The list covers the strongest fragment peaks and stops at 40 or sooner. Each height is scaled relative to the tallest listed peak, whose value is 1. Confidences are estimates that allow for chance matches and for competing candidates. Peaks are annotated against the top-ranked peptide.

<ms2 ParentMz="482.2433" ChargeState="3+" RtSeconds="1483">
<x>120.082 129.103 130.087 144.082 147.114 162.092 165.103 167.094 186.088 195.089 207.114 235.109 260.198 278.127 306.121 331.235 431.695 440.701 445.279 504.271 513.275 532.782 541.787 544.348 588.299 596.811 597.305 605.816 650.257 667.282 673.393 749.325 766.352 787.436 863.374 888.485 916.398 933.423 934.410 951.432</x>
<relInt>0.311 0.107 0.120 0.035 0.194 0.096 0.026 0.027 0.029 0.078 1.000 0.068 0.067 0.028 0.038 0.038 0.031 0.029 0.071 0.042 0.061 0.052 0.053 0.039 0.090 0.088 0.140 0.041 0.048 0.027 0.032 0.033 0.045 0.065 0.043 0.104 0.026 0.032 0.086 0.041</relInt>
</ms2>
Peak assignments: y1 at 147.11; y2 at 260.20; y3 at 331.24; y4 at 445.28; y5 at 544.35; y6 at 673.39; y7 at 787.44; y8 at 888.49; y9 2+ at 513.28; y10 2+ at 541.79; y11 2+ at 605.82; b2 at 235.11; y1-H2O at 129.10; y1-NH3 at 130.09; y9-H2O 2+ at 504.27; y10-H2O 2+ at 532.78; y11-H2O 2+ at 596.81; y11-NH3 2+ at 597.31; a2 at 207.11; GH-CO internal at 167.09; QG internal at 186.09; GH internal at 195.09; F immonium at 120.08
Top hit: SFQGHTNEVNAIK 0.99
PTMs: none
Monoisotopic mass: 1443.7106 Da
Explained intensity: 79%
Cleavages seen: 11 of 12
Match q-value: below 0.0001
Taxon: Trichoplusia ni

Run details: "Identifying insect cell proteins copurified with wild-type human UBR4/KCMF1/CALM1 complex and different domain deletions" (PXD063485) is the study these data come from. Material from Trichoplusia ni was analysed. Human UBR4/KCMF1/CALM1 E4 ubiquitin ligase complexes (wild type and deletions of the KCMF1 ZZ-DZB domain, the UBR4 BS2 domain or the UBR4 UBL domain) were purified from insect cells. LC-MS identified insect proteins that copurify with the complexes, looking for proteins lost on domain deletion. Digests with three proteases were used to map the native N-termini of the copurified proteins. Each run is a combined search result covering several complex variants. Protein cleavage by trypsin. The peptide ions were fragmented by HCD; the mass spectrometer was Orbitrap Exploris 480.